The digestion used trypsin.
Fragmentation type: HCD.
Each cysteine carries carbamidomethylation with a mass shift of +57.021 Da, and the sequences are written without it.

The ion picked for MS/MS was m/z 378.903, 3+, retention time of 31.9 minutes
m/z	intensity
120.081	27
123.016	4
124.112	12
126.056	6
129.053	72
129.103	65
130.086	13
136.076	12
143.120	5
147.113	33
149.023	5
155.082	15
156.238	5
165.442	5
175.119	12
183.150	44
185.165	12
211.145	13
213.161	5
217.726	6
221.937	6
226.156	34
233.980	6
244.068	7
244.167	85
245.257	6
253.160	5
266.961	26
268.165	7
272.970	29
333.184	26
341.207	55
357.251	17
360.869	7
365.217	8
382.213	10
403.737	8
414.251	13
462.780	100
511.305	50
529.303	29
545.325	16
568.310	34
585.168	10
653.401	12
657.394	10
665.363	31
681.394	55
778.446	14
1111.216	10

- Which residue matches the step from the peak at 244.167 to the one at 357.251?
  Observed 113.084, residue mass 113.084, matched to leucine or isoleucine (L/I).

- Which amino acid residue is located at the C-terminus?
  The residue is lysine (K).

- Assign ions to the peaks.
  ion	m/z
y1-H2O	129.103
y1-NH3	130.086
y1	147.113
a2	183.150
b2	211.145
y2-H2O	226.156
y2	244.167
internal-PGI	268.165
y10³⁺	341.207
y3	357.251
b4	365.217
y8²⁺	414.251
y9²⁺	462.780
y10²⁺	511.305
y5	529.303
internal-PGIKGD	568.310
y6	657.394
b8	778.446

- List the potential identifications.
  {"LPPGIKGDIPK": "99%"}